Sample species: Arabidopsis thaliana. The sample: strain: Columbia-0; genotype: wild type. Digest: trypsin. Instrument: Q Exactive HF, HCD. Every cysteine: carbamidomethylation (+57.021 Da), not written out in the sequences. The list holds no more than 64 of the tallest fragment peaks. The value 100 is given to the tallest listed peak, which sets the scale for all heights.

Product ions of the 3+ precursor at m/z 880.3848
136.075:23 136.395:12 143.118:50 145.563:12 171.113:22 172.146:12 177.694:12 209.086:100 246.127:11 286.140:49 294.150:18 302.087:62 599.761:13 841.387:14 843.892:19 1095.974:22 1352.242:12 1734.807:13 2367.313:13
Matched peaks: y(2) +M(ox)K at 294.150, y(19)++ at 1095.974, b(2) +GL at 171.113, b(3) +D at 286.140, a(2) at 143.118, imm. Y at 136.075
What it could be:
1. GLDYSEM(ox)SVAYRPSHADATYDM(ox)K [60%]
2. none of these [40%]